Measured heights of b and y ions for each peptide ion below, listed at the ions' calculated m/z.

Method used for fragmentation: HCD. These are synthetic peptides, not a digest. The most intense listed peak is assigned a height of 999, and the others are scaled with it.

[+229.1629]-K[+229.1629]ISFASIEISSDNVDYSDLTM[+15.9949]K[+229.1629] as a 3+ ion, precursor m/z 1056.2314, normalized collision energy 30
376.276 187 y1
394.276 25 b3 2+
467.810 37 b4 2+
503.328 100 b5 2+
523.311 112 y2
546.845 237 b6 2+
587.428 37 b1
603.387 237 b7 2+
624.359 225 y3
667.908 999 b8 2+
700.512 37 b2
724.450 400 b9 2+
737.443 125 y4
767.966 275 b10 2+
787.544 25 b3
811.482 25 b11 2+
852.470 112 y5
868.995 237 b12 2+
926.017 237 b13 2+
934.613 37 b4
939.502 250 y6
975.551 137 b14 2+
1005.650 75 b5
1033.065 187 b15 2+
1092.682 75 b6
1102.565 150 y7
1205.766 87 b7
1215.626 37 b18 2+
1217.592 362 y8
1316.661 50 y9
1334.808 150 b8
1430.703 50 y10
1447.892 62 b9
1534.925 25 b10
1545.730 25 y11
1632.762 12 y12
1719.794 37 y13

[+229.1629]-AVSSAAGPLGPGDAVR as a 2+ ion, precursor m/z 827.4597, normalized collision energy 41
175.119 599 y1
274.187 60 y2
301.207 879 b1
345.224 999 y3
400.276 380 b2
460.251 50 y4
487.308 250 b3
517.273 20 y5
574.340 330 b4
614.326 110 y6
645.377 360 b5
671.347 150 y7
716.414 270 b6
773.435 460 b7
784.431 30 y8
870.488 30 b8
881.484 100 y9
938.505 140 y10
983.572 80 b9
1009.543 110 y11
1040.594 60 b10
1080.580 70 y12
1167.612 80 y13
1254.644 160 y14
1309.695 20 b13
1353.712 90 y15

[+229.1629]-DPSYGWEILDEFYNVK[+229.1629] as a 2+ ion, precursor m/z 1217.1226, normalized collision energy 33
345.197 999 b1
376.276 649 y1
442.250 30 b2
475.344 210 y2
529.282 140 b3
589.387 320 y3
692.345 220 b4
749.367 190 b5
752.450 260 y4
899.519 230 y5
935.446 180 b6
1028.561 390 y6
1045.028 110 y15 2+
1064.489 440 b7
1143.588 290 y7
1177.573 270 b8
1256.672 280 y8
1290.657 140 b9
1369.756 220 y9
1405.684 320 b10
1498.799 160 y10
1534.726 150 b11
1681.795 80 b12
1684.878 60 y11
1741.900 120 y12
1844.858 50 b13
1958.901 40 b14

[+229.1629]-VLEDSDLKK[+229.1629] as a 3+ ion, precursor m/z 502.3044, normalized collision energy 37
252.689 270 y2 2+
309.231 340 y3 2+
329.239 150 b1
366.744 40 y4 2+
376.276 999 y1
410.260 200 y5 2+
442.323 170 b2
467.774 30 y6 2+
504.371 549 y2
532.295 20 y7 2+
571.365 150 b3
588.837 40 y8 2+
617.455 90 y3
686.392 350 b4
732.482 30 y4
773.424 60 b5
819.514 10 y5
888.451 539 b6
934.541 10 y6
1001.535 40 b7

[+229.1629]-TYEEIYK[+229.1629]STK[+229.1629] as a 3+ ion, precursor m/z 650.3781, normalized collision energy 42
331.218 470 b1
376.276 999 y1
461.310 140 y4 2+
477.323 310 y2
494.281 190 b2
542.842 120 y5 2+
564.355 599 y3
599.384 190 y6 2+
623.324 410 b3
663.905 100 y7 2+
693.389 80 b7 2+
728.427 130 y8 2+
752.366 739 b4
809.958 100 y9 2+
865.450 340 b5
921.613 80 y4
1028.514 140 b6
1084.677 80 y5

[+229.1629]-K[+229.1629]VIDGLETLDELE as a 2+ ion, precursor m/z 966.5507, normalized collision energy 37
148.060 121 y1
261.145 162 y2
542.860 405 b6 2+
587.428 202 b1
607.381 999 b7 2+
657.905 621 b8 2+
686.497 121 b2
714.447 94 b9 2+
771.961 931 b10 2+
799.581 67 b3
836.482 162 b11 2+
914.608 216 b4
971.629 67 b5
1084.713 67 b6
1213.756 94 b7
1314.803 27 b8
1542.914 13 b10

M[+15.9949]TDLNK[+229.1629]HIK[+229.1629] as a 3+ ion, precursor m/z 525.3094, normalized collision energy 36
249.090 160 b2
313.713 180 y3 2+
364.117 90 b3
376.276 999 y1
474.755 80 b6 2+
489.360 509 y2
492.342 260 y4 2+
549.363 430 y5 2+
605.905 210 y6 2+
626.419 330 y3
663.419 440 y7 2+
713.943 120 y8 2+
948.502 60 b6

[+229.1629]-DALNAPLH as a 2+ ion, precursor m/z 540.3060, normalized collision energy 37
156.077 999 y1
269.161 50 y2
345.197 70 b1
366.214 130 y3
416.234 130 b2
437.251 20 y4
529.318 160 b3
643.361 480 b4
714.398 539 b5
811.451 100 b6
924.535 120 b7

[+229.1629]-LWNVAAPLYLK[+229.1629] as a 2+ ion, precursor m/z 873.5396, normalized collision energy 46
343.254 999 b1
376.276 480 y1
489.360 260 y2
529.334 420 b2
643.377 909 b3
652.423 190 y3
742.445 340 b4
765.507 40 y4
813.482 270 b5
862.560 140 y5
884.519 100 b6
933.597 30 y6
1004.634 10 y7

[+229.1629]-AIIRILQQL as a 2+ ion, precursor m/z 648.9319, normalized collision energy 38
132.102 107 y1
260.160 253 y2
301.207 746 b1
342.242 533 b4 2+
388.219 93 y3
398.784 133 b5 2+
414.291 706 b2
455.326 266 b6 2+
519.355 826 b7 2+
527.375 386 b3
583.385 999 b8 2+
614.387 40 y5
683.477 107 b4
770.488 213 y6
796.561 67 b5
883.572 373 y7
909.645 186 b6
996.656 506 y8
1037.703 213 b7

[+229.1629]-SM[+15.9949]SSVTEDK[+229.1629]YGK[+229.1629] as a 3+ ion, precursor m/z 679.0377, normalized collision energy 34
317.202 111 b1
477.313 999 y4 2+
534.826 166 y5 2+
596.361 111 y3
599.348 55 y6 2+
649.871 111 y7 2+
742.922 111 y9 2+
786.438 111 y10 2+
1082.487 55 b8

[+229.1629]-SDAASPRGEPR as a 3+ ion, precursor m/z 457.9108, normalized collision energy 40
175.119 290 y1
272.172 999 y2
317.202 40 b1
356.198 40 y6 2+
432.229 370 b2
457.748 50 b7 2+
458.236 240 y4
470.752 120 y9 2+
486.259 50 b8 2+
503.266 370 b3
528.265 20 y10 2+
550.780 150 b9 2+
574.303 250 b4
599.307 20 b10 2+
661.335 90 b5

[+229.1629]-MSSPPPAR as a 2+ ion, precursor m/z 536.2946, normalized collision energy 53
175.119 589 y1
246.156 30 y2
343.209 60 y3
361.211 290 b1
440.262 170 y4
448.243 440 b2
535.275 999 b3
537.314 220 y5
624.346 30 y6
711.378 30 y7

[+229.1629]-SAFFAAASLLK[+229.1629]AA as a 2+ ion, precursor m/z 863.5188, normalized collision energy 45
317.202 769 b1
388.239 999 b2
518.350 250 y3
535.308 879 b3
631.434 140 y4
682.376 629 b4
744.518 50 y5
753.413 559 b5
824.450 380 b6
831.550 60 y6
895.488 240 b7
902.587 40 y7
973.624 30 y8
982.520 170 b8
1044.661 20 y9
1095.604 20 b9
1191.730 10 y10
1208.688 20 b10